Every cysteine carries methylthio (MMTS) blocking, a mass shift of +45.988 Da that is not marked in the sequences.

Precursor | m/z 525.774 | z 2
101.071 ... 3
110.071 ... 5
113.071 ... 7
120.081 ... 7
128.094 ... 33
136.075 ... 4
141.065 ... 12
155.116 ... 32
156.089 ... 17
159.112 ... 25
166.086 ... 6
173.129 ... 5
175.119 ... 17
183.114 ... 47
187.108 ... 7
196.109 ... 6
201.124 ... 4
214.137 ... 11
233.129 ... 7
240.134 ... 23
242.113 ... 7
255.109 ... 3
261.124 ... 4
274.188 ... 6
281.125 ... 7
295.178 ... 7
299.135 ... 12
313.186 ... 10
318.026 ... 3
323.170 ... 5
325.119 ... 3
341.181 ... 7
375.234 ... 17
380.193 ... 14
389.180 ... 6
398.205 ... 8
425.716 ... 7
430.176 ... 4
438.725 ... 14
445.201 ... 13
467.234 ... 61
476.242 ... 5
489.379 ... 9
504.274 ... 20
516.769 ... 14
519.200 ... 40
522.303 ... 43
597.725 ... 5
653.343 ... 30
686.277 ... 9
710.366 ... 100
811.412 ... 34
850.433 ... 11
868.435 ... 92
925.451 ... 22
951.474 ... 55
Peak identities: 120.08 -> Imm-F | 155.12 -> a2 | 173.13 -> internal TV-CO | 175.12 -> y1 | 183.11 -> b2 | 201.12 -> internal TV | 240.13 -> b3 | 274.19 -> y2 | 313.19 -> a4 | 323.17 -> b4-H2O | 341.18 -> b4 | 375.23 -> y3 | 380.19 -> b5-H2O | 398.21 -> b5 | 425.72 -> y8-H2O^2 | 516.77 -> parent-H2O^2 | 522.30 -> y4 | 653.34 -> y5 | 710.37 -> y6 | 811.41 -> y7 | 868.44 -> y8 | 925.45 -> y9
ID: [Delta:H(2)C(2)]-VGGTGMFTVR
Confidence in the match: more likely than not, 70%
Competing matches: something unlisted - less likely, 30%

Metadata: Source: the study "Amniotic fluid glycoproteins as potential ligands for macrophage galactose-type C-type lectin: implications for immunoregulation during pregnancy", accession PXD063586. The sample is from Homo sapiens. The digesting enzyme was trypsin. Spectra were acquired on Orbitrap Exploris 480.